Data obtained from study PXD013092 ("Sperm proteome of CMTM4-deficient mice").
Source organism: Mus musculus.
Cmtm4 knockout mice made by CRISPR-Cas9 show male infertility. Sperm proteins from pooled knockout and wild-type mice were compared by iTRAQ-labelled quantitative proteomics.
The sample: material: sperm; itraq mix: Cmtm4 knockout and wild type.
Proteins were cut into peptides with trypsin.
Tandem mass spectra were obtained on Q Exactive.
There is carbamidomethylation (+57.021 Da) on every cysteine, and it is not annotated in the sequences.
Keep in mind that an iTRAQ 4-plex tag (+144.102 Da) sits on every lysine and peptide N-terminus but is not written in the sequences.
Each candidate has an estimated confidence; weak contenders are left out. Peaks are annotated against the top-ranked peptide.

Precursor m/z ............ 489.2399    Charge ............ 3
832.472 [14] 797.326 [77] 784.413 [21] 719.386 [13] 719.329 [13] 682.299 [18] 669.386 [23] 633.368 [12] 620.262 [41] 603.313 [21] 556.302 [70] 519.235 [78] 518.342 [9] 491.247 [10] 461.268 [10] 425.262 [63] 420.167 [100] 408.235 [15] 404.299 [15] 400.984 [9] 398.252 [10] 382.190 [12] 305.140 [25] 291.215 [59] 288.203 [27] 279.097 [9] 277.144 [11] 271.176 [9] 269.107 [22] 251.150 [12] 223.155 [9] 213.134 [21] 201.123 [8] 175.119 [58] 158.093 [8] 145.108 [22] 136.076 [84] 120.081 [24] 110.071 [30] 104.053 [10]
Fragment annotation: 420.167 b2, 136.076 imm(Y), 519.235 b3, 797.326 b5, 556.302 y4, 425.262 y3, 175.119 y1, 110.071 imm(H), 288.203 y2, 305.140 b1, 669.386 y5, 269.107 MH internal, 145.108 tag ion, 784.413 y6, 213.134 y3(2+), 682.299 b4, 408.235 y3-17, 382.190 IMH internal, 251.150 HL internal, 277.144 a1, 104.053 imm(M), 491.247 VYDI internal, 223.155 HL-28 internal, 279.097 YD internal, 271.176 y2-17, 158.093 y1-17
Assignment: CDVYDIMHLR (0.99)
Theoretical neutral mass: 1464.6975 Da | Error: +0.2 ppm | Explained intensity: 77% | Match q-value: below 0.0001 | Organism: Mus musculus | Measured neutral mass: 1464.698 Da | Order taken from the database: none